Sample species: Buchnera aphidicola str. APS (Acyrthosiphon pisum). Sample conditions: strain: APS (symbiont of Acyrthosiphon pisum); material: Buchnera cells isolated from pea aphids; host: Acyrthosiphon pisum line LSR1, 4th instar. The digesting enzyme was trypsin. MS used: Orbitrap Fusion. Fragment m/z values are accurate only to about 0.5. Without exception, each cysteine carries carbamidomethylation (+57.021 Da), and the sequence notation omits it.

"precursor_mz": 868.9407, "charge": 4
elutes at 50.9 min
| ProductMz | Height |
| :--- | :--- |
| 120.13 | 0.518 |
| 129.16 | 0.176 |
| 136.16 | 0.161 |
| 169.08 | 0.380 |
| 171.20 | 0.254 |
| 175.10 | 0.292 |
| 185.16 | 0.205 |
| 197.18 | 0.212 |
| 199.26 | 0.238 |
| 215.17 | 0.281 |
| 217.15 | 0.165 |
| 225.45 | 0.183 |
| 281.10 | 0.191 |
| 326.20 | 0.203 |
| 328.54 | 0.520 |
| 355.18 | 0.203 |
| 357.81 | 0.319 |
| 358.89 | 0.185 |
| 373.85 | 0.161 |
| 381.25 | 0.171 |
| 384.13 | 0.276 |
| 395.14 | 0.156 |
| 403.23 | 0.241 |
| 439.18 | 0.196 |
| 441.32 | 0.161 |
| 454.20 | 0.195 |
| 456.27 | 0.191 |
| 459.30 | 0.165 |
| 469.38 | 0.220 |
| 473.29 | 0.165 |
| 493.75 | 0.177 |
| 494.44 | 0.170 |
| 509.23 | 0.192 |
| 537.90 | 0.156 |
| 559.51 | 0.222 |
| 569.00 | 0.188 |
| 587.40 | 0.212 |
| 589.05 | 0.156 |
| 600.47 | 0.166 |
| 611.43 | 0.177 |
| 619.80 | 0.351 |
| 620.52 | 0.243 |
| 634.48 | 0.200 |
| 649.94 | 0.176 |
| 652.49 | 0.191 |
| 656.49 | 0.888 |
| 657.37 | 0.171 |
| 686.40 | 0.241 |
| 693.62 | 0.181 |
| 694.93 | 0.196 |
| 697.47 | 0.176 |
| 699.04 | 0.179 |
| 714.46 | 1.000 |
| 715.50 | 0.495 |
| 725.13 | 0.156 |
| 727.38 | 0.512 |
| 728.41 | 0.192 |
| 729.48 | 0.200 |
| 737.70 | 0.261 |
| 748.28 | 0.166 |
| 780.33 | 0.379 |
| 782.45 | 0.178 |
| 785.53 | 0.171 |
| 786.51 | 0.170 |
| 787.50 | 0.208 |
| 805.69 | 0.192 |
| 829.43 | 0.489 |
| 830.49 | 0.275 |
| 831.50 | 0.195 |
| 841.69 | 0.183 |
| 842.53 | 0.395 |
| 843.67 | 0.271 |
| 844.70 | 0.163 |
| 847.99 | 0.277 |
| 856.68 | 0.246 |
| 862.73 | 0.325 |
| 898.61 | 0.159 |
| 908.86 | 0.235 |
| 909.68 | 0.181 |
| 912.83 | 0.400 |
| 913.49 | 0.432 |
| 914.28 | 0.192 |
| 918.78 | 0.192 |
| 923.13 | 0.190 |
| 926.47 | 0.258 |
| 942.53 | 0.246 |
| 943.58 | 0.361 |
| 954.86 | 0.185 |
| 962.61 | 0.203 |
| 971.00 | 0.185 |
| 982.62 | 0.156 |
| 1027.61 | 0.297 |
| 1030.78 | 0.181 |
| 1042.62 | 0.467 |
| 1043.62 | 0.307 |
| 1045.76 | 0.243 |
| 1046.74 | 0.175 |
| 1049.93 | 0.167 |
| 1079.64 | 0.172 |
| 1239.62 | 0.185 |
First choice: VVNALGFPIDGKDSIQNDGFFPVEADAPGVIDR, probability 99%
Mods: none
Elemental formula: C156H238N40O50
Bonds covered: 13 of 32
Residues whose order the peaks leave open: N3-A4, L5-D18, P22-V23, G29-V30, I31-D32
Labelled peaks:
- y1+, 175.10
- y3+, 403.23
- y5+, 559.51
- y6+, 656.49
- y7+, 727.38
- y8+, 842.53
- y9+, 913.49
- y10+, 1042.62
- y12++, 619.80
- b2+, 199.26
- b4+, 384.13
- b18++, 942.53
- b19++, 971.00
- a2+, 171.20
- y19++ or y29+++, 1030.78
- immonium F, 120.13
- y6+ iso1, 657.37
- y7+ iso1, 728.41
- y8+ iso1, 843.67
- y10+ iso1, 1043.62